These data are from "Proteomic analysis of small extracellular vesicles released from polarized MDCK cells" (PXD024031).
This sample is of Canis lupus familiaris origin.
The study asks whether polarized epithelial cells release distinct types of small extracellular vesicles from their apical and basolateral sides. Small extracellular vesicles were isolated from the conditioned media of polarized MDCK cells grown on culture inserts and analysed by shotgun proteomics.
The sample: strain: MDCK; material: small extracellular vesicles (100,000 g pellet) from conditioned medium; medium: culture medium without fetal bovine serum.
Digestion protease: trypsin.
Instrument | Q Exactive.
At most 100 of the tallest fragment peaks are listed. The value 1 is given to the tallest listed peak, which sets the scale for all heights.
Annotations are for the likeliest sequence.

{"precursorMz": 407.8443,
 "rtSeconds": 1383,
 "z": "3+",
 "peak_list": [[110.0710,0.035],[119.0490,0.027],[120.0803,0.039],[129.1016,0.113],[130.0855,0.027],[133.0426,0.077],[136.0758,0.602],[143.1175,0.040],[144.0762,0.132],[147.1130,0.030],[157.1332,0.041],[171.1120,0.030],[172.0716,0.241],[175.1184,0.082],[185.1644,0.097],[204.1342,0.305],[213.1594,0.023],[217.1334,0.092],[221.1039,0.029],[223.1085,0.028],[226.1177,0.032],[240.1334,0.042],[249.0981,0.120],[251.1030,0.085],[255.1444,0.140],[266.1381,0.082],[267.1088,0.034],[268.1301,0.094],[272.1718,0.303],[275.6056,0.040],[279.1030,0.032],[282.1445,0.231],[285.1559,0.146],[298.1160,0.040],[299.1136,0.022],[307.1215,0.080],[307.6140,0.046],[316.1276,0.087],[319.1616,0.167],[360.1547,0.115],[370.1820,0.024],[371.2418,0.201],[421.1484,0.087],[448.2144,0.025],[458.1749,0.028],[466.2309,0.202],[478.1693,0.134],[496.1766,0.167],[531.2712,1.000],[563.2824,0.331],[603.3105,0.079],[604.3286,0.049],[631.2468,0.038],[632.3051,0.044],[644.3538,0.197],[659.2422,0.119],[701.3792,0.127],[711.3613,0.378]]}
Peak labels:
- H immonium, 110.07
- F immonium, 120.08
- y1-H2O, 129.10
- y1-NH3, 130.09
- Y immonium, 136.08
- y1, 147.11
- y2, 204.13
- b2-H2O, 249.10
- b2, 267.11
- y5(2+), 282.14
- y3, 319.16
- internal PFD, 360.15
- b4-H2O, 421.15
- y4-H2O, 448.21
- y4, 466.23
- b5-H2O, 478.17
- b5, 496.18
- y5, 563.28
- a6, 631.25
- b6, 659.24
Proposed peptide: EHGDGYPFDGK
Assignment confidence: 99%
PTMs: none
Formula: C54H72N14O19
Share of listed intensity explained: 40%
Bonds covered: 7 of 10
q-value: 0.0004
Measured neutral mass: 1220.511 Da
Stretches of unproven order: E1-H2, G3-G5